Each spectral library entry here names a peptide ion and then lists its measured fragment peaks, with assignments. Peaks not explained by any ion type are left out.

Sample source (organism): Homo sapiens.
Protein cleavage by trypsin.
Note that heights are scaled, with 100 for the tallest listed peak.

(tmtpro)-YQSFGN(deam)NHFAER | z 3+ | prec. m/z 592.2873
mz:101.071 int:12 "imm(Q)"
mz:110.072 int:54 "imm(H)"
mz:120.081 int:100 "imm(F)"
mz:136.076 int:16 "imm(Y)"
mz:158.092 int:5 "y1-NH3"
mz:175.119 int:37 "y1"
mz:252.109 int:11 "int. NH"
mz:257.140 int:6 "int. HF-CO"
mz:285.134 int:7 "int. HF"
mz:304.161 int:6 "y2"
mz:305.214 int:16 "intact tag"
mz:375.199 int:24 "y3"
mz:399.177 int:4 "int. NHF"
mz:440.283 int:24 "a1"
mz:468.278 int:47 "b1"
mz:522.267 int:41 "y4"
mz:568.342 int:7 "a2"
mz:596.336 int:30 "b2"
mz:655.373 int:7 "a3"
mz:659.326 int:31 "y5"
mz:665.358 int:12 "b3-H2O"
mz:683.368 int:20 "b3"
mz:756.342 int:11 "y6-NH3"
mz:773.369 int:30 "y6"
mz:871.369 int:6 "y7-NH3"
mz:888.395 int:10 "y7"
mz:928.392 int:6 "y8-NH3"
mz:945.417 int:18 "y8"
mz:1179.518 int:4 "y10"
Chance of being right: 0.98

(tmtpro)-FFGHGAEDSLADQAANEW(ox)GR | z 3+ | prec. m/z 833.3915
mz:110.072 int:100 "imm(H)"
mz:111.073 int:6 "imm(H)+i"
mz:120.081 int:6 "imm(F)"
mz:158.092 int:7 "y1-NH3"
mz:167.093 int:7 "int. GH-CO"
mz:175.119 int:22 "y1"
mz:195.088 int:8 "int. GH"
mz:232.141 int:8 "y2"
mz:244.093 int:6 "int. DQ"
mz:305.215 int:8 "intact tag"
mz:315.130 int:7 "int. ADQ"
mz:399.177 int:9 "int. FGHG"
mz:424.288 int:7 "a1"
mz:434.215 int:14 "y3"
mz:452.283 int:19 "b1"
mz:599.352 int:17 "b2"
mz:656.373 int:64 "b3"
mz:677.300 int:7 "y5"
mz:748.337 int:15 "y6"
mz:765.437 int:34 "a4"
mz:793.432 int:48 "b4"
mz:819.375 int:14 "y7"
mz:831.401 int:36 "b13-H2O^2"
mz:850.453 int:66 "b5"
mz:893.496 int:8 "a6"
mz:921.491 int:26 "b6"
mz:930.408 int:11 "y8-NH3"
mz:947.433 int:20 "y8"
mz:1050.533 int:18 "b7"
mz:1062.461 int:13 "y9"
mz:1133.497 int:16 "y10"
mz:1147.550 int:8 "b8-H2O"
mz:1165.560 int:34 "b8"
mz:1234.581 int:25 "b9-H2O"
mz:1252.592 int:18 "b9"
mz:1333.616 int:6 "y12"
mz:1551.743 int:6 "b12"
Chance of being right: 0.90

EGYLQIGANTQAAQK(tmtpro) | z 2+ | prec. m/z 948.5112
mz:101.071 int:10 "imm(Q)"
mz:136.076 int:100 "imm(Y)"
mz:187.071 int:24 "b2"
mz:214.155 int:10 "int. LQ-CO"
mz:242.150 int:44 "int. LQ"
mz:249.160 int:10 "int. YL-CO"
mz:277.155 int:9 "int. YL"
mz:305.215 int:12 "intact tag"
mz:322.140 int:8 "a3"
mz:332.124 int:21 "b3-H2O"
mz:334.176 int:9 "int. GYL"
mz:350.135 int:79 "b3"
mz:445.208 int:27 "b4-H2O"
mz:451.320 int:72 "y1"
mz:462.234 int:11 "int. GYLQ"
mz:562.352 int:14 "y2-NH3"
mz:573.267 int:17 "b5-H2O"
mz:579.378 int:48 "y2"
mz:591.277 int:17 "b5"
mz:650.415 int:62 "y3"
mz:721.452 int:56 "y4"
mz:832.487 int:11 "y5-NH3"
mz:849.512 int:17 "y5"
mz:950.559 int:21 "y6"
mz:1064.602 int:21 "y7"
mz:1135.637 int:10 "y8"
mz:1192.660 int:49 "y9"
mz:1305.746 int:16 "y10"
Chance of being right: 0.99

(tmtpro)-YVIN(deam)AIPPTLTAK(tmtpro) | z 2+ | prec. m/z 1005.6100
mz:183.149 int:14 "int. IP-CO"
mz:211.144 int:8 "int. IP"
mz:294.181 int:8 "int. PTL-H2O"
mz:296.161 int:7 "int. PPT"
mz:305.214 int:22 "intact tag"
mz:312.192 int:11 "int. PTL"
mz:409.246 int:9 "int. IPPT"
mz:440.283 int:21 "a1"
mz:451.320 int:35 "y1"
mz:468.277 int:65 "b1"
mz:510.292 int:7 "int. PPTLT"
mz:516.323 int:10 "y7^2"
mz:522.358 int:17 "y2"
mz:539.352 int:9 "a2"
mz:567.346 int:69 "b2"
mz:581.330 int:8 "int. PPTLTA"
mz:623.405 int:26 "y3"
mz:680.429 int:34 "b3"
mz:736.490 int:10 "y4"
mz:795.457 int:42 "b4"
mz:837.539 int:10 "y5"
mz:838.498 int:7 "a5"
mz:866.493 int:44 "b5"
mz:934.586 int:15 "y6"
mz:951.582 int:5 "a6"
mz:979.579 int:23 "b6"
mz:1013.631 int:9 "y7-H2O"
mz:1031.641 int:100 "y7"
Chance of being right: 0.99

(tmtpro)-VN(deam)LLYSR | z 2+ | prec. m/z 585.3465
mz:112.087 int:5 "imm(R-NH3)"
mz:136.076 int:20 "imm(Y)"
mz:158.092 int:9 "y1-NH3"
mz:175.119 int:21 "y1"
mz:199.180 int:3 "int. LL-CO"
mz:227.175 int:6 "int. LL"
mz:229.118 int:4 "int. N(deam)L"
mz:245.124 int:11 "y2-NH3"
mz:251.102 int:5 "int. YS"
mz:262.151 int:7 "y2"
mz:305.215 int:5 "intact tag"
mz:342.203 int:5 "int. N(deam)LL"
mz:376.288 int:6 "a1"
mz:404.283 int:9 "b1"
mz:408.188 int:14 "y3-NH3"
mz:425.214 int:5 "y3"
mz:477.271 int:3 "int. LLYS"
mz:519.310 int:18 "b2"
mz:538.298 int:6 "y4"
mz:632.394 int:15 "b3"
mz:633.370 int:4 "y5-H2O"
mz:651.382 int:100 "y5"
mz:745.478 int:10 "b4"
mz:748.398 int:3 "y6-H2O"
mz:749.384 int:7 "y6-NH3"
mz:766.409 int:34 "y6"
Chance of being right: 0.99